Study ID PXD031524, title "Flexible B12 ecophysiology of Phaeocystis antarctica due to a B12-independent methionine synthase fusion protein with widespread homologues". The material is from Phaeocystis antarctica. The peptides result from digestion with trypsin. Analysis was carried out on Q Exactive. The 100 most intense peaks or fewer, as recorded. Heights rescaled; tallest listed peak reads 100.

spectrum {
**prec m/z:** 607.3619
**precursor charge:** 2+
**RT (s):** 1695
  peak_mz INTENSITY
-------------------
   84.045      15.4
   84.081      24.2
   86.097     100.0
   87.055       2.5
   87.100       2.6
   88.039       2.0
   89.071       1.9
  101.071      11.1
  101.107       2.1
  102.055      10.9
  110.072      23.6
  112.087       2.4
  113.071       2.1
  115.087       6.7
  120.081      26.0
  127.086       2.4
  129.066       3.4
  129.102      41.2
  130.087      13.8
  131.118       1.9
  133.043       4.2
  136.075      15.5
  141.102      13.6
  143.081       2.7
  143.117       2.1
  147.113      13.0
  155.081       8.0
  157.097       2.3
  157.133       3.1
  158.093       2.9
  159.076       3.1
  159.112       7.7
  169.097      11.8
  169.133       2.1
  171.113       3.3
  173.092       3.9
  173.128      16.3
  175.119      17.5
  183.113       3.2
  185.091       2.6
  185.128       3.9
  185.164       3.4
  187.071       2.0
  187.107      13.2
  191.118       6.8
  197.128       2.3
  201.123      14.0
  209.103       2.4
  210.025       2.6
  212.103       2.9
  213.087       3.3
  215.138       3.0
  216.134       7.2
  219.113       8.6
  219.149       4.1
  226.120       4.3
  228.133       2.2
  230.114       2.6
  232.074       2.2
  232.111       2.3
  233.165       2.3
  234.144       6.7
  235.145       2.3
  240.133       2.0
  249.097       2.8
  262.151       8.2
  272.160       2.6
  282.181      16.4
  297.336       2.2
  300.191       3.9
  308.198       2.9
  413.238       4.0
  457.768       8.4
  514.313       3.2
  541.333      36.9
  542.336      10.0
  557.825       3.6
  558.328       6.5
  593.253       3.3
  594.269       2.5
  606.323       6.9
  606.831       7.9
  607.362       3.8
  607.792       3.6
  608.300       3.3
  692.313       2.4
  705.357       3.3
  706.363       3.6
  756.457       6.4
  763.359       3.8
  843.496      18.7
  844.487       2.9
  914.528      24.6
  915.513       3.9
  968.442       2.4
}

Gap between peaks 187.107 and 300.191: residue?
Gap of 113.084 observed, consistent with residue mass 113.084 for leucine or isoleucine (L/I).

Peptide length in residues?
12 residues long.

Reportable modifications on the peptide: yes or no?
No modification to report.

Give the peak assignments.
147.113: y1 +K; 234.144: y2 +S; 541.333: y5 +PPL; 756.457: y7 +SK; 843.496: y8 +S; 914.528: y9 +A; 457.768: y9 2+; 514.313: y10 2+ +I; 557.825: y11 2+ +S; 187.107: b2 +VS; 300.191: b3 +I; 129.102: y1-H2O; 130.087: y1-NH3; 216.134: y2-H2O; 169.097: b2-H2O; 282.181: b3-H2O; 159.112: a2; 607.362: precursor 2+; 157.133: int(IA-CO); 159.076: int(AS); 173.128: int(SI-CO); 183.113: int(SI-H2O); 185.128: int(IA); 201.123: int(SI); 272.160: int(SIA); 308.198: int(PPL); 84.081: imm K-NH3; 86.097: imm L/I; 101.107: imm K; 87.100: imm L/I 13C; 542.336: y5 13C

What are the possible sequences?
1) VSIASSKPPLSK [0.99]

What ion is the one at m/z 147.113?
The signal at m/z 147.113 corresponds to y1, namely the last residue (K), charge 1+.

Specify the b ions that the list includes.
b2 and b3.

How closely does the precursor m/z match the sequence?
That is an error of +1.2 ppm, since the calculated m/z is 607.3612.

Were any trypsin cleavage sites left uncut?
No missed sites.